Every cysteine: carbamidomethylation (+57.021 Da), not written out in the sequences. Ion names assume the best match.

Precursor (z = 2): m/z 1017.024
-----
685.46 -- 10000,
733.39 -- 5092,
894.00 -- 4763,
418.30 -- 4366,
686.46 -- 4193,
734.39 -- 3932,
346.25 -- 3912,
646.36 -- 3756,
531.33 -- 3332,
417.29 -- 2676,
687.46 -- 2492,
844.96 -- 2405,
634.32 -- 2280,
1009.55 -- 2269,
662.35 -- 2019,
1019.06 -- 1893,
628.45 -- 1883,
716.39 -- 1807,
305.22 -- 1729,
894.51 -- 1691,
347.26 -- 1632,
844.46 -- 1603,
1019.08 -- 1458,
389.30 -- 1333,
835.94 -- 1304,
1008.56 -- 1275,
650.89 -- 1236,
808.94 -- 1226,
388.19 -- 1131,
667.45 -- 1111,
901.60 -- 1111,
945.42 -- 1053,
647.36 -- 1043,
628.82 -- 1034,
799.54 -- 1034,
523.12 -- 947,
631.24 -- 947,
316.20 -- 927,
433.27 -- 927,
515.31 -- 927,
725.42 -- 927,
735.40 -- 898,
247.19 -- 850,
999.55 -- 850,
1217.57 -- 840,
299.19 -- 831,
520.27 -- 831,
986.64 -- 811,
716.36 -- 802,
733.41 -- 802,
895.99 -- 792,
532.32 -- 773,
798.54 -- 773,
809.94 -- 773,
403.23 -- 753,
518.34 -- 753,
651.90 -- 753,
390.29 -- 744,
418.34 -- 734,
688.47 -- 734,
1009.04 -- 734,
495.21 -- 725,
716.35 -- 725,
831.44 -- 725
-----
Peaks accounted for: b2 (247.19), y3 (305.22), b3 (346.25), a4 (389.30), b4 (417.29), y4 (418.30), b5 or y5 (531.33), y6 (628.45), b6 (646.36), b6 iso1 (647.36), y13^2 (650.89), y7-H2O (667.45), y7 (685.46), y7 iso1 (686.46), b7-NH3 (716.39), b7 (733.39), y8 (798.54), y16^2 (808.94), y17^2 (844.46), y18^2 (894.00), y10 (986.64), b12-H2O (1217.57)
Rank 1: FVVANDSPCGSTIGPILASK
Match confidence: 99%
Elemental formula: C89H145N23O29S
Monoisotopic mass: 2032.0299 Da
Intensity explained: 54%
Bonds covered: 11 of 19
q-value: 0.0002
Taxon: Saccharomyces cerevisiae
Termini: one end was not made by the enzyme
Order taken from the database: F1-V2, N5-D6, P8-G10, S11-T12, P15-I16, A18-K20

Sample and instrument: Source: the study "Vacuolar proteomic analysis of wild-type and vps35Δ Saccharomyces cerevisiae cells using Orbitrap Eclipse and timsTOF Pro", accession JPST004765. Organism(s): Saccharomyces cerevisiae. Experimental condition: strain: BY4741; material: isolated vacuoles; genotype: wild type; time: stationary phase. Digestion was done with trypsin. The fragment scans are low resolution (about ±0.5 m/z).